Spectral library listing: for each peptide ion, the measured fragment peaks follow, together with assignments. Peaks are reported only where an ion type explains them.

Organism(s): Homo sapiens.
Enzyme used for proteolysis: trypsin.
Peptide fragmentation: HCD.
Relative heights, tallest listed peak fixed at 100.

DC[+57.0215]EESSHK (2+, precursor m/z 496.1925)
84.045 19 imm(E-H2O)
84.082 100 imm(K-NH3)
88.040 25 a1+
102.056 19 imm(E)
110.072 38 imm(H)
129.103 51 y1-H2O+
130.087 32 y1-NH3+
133.044 15 imm(C(cam))
147.113 57 y1+
248.071 23 a2+
266.161 18 y2-H2O+
276.067 55 b2+
284.173 16 y2+
430.166 15 y7-NH3++
438.681 27 y7++
458.238 32 y4+
569.269 22 y5-H2O+
587.280 28 y5+
698.317 18 y6-H2O+
716.316 44 y6+
Conf.: high

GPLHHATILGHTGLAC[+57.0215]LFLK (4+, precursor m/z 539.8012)
155.082 93 b2+
242.187 25 y2-H2O+
260.198 93 y2+
268.166 28 b3+
307.164 36 b6++
308.172 24 internal-LGH
348.684 34 b7-H2O++
357.687 64 b7++
405.228 48 b4+
407.268 65 y3+
414.231 22 b8++
421.191 22 internal-C[+57.0215]LF
514.288 22 a5+
520.350 34 y4+
542.283 47 b5+
571.313 39 y10-H2O++
580.317 25 y10++
599.819 26 y11-H2O++
609.333 28 b12-H2O++
618.331 28 b12++
646.848 26 b13++
656.362 51 y12-H2O++
665.379 24 y12++
680.388 53 y5+
696.356 23 b7-H2O+
703.393 47 b14++
714.370 31 b7+
738.908 58 b15++
751.425 86 y6+
818.929 44 b16++
864.501 51 y7+
867.473 26 y16-H2O++
867.985 23 y16-NH3++
875.463 24 b17++
921.528 100 y8+
997.560 26 b10+
1022.567 62 y9+
Conf.: high

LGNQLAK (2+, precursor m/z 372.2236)
84.045 8 imm(Q-NH3)
84.082 37 imm(K-NH3)
86.097 100 imm(L/I)
87.056 3 imm(N)
101.072 5 imm(Q)
101.108 2 imm(K)
129.103 31 y1-H2O+
130.087 13 y1-NH3+
143.118 4 a2+
147.113 16 y1+
171.113 5 b2+
200.140 1 y2-H2O+
201.124 1 y2-NH3+
218.152 6 y2+
300.132 6 internal-GNQ
331.236 4 y3+
356.195 1 internal-NQL
413.216 3 b4+
573.336 3 y5+
613.333 2 y6-NH3+
630.359 17 y6+
Conf.: fairly high

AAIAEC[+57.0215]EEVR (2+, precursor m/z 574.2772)
84.045 8 imm(E-H2O)
86.097 100 imm(L/I)
102.056 7 imm(E)
112.088 4 imm(R-NH3)
115.087 11 a2+
143.082 12 b2+
158.094 2 y1-NH3+
175.120 17 y1+
256.166 16 b3+
274.188 9 y2+
327.203 5 b4+
532.276 4 y4+
692.306 18 y5+
803.342 4 y6-H2O+
821.348 23 y6+
892.386 43 y7+
1005.472 6 y8+
Conf.: high

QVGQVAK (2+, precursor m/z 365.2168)
72.082 39 imm(V)
84.045 71 imm(Q-NH3)
84.082 34 imm(K-NH3)
101.072 7 a1+
101.108 4 imm(K)
129.103 43 y1-H2O+
130.087 48 y1-NH3+
147.113 100 y1+
200.140 7 a2+
210.124 2 b2-H2O+
211.108 4 b2-NH3+
218.151 17 y2+
243.140 2 y5-NH3++
285.159 7 b3+
317.220 5 y3+
356.212 13 precursor-H2O++
395.205 6 b4-H2O+
485.274 3 y5-NH3+
494.272 5 b5-H2O+
502.299 12 y5+
565.302 6 b6-H2O+
583.312 3 b6+
Conf.: high

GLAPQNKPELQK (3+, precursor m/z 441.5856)
101.072 10 imm(Q)
102.056 6 imm(E)
129.103 29 y1-H2O+
130.087 14 y1-NH3+
143.118 100 a2+
147.113 23 y1+
171.113 55 b2+
242.150 10 b3+
257.161 5 y2-H2O+
258.145 6 y2-NH3+
275.171 3 y2+
355.200 10 internal-KPE
361.206 23 y9+++
388.257 6 y3+
459.738 3 b9-NH3++
468.252 7 b9++
483.772 9 y8-H2O++
484.266 12 y8-NH3++
492.779 4 y8++
532.795 6 y9-NH3++
541.304 36 y9++
576.823 9 y10++
614.353 25 y5+
742.444 4 y6+
856.488 11 y7+
967.520 4 y8-NH3+
984.552 4 y8+
Conf.: high